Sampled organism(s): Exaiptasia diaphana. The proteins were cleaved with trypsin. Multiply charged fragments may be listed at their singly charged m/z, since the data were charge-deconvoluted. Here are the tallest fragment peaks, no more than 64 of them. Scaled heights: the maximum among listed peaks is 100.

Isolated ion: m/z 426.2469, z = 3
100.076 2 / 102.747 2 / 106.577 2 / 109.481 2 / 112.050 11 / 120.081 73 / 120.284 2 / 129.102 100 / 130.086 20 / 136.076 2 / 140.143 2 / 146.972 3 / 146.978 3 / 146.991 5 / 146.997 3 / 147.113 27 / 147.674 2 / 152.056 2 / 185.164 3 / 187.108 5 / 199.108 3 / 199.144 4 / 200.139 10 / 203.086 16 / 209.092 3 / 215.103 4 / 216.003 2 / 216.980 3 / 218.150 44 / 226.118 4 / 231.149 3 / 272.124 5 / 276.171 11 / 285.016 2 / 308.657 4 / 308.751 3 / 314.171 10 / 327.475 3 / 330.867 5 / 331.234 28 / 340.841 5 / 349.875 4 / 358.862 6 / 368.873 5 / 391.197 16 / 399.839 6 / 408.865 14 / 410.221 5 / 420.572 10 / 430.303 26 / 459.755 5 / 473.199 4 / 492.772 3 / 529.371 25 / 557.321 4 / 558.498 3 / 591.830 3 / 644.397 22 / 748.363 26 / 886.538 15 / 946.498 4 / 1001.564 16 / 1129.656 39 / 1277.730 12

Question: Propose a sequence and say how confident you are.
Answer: FKDNKDVVIAK
Estimated confidence: almost certain
Other possibilities: none

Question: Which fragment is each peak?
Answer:
120.081: immonium F
129.102: y1-H2O
130.086: y1-NH3
147.113: y1
187.108: DV-CO internal
199.144: VV internal
200.139: y2-H2O
215.103: DV internal
218.150: y2
276.171: b2
308.657: b5-NH3++
314.171: DVV internal
331.234: y3
391.197: b3
420.572: parent-NH3+++
430.303: y4
473.199: DNKD internal
492.772: y9-NH3++
529.371: y5
644.397: y6
748.363: b6
886.538: y8
946.498: b8
1001.564: y9
1129.656: y10

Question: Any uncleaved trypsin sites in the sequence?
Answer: Cleavage was missed after K2 and K5, for a total of 2.

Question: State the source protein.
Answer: Protein disulfide-isomerase (A0A913X8F3), residues 411 to 421.

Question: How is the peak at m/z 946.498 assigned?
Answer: m/z 946.498 = b8; the first 8 residues (FKDNKDVV), charge 1+.